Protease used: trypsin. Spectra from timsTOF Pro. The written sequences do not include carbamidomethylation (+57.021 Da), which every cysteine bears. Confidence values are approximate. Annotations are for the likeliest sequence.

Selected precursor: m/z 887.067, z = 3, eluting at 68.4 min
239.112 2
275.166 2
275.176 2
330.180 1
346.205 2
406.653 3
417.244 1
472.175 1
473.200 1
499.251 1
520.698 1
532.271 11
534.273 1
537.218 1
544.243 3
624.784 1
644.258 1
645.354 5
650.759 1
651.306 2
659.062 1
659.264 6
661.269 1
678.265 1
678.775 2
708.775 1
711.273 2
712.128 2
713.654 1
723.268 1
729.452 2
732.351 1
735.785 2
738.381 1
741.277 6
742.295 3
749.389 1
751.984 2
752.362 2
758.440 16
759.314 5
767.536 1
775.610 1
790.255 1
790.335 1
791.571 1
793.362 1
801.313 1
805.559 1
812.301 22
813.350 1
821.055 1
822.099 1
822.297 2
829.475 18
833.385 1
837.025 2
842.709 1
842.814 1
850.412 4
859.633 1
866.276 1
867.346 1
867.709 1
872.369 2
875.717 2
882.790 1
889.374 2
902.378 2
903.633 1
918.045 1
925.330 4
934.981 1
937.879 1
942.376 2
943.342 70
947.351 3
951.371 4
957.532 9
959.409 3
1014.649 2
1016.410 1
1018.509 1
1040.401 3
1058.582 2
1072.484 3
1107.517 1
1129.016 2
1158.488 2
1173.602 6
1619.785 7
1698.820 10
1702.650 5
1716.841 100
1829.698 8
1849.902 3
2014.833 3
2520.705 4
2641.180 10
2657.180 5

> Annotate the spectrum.
b2+ at 239.112 | y3+ at 346.205 | b7++ at 406.653 | y4+ at 417.244 | b8++ at 472.175 | internal PPYD at 473.200 | b9++ at 520.698 | y5+ at 532.271 | y6+ at 645.354 | b11++ at 650.759 | internal PPYDAD at 659.264 | b6+ at 741.277 | y7+ at 758.440 | b14++ at 801.313 | b7+ at 812.301 | y8+ at 829.475 | b15-H2O++ at 842.814 | y16-NH3++ at 850.412 | b8-H2O+ at 925.330 | b17-H2O++ at 942.376 | b8+ at 943.342 | b17++ at 951.371 | y9+ at 957.532 | b9+ at 1040.401 | y10+ at 1058.582 | y11+ at 1173.602 | y15+ at 1619.785 | y16-H2O+ at 1698.820 | b15+ at 1702.650 | y16+ at 1716.841 | b18+ at 2014.833

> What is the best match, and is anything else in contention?
THEDEEAMPPYDADTQALIDAAQK
Conf.: confident, 99%

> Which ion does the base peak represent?
The peak at m/z 1716.841 is the ion y16+, which here means the last 16 residues (PPYDADTQALIDAAQK), charge 1+.

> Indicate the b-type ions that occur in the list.
b2, b6, b7, b8, b9, b11, b14, b15, b17 and b18.

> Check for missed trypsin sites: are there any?
No, none.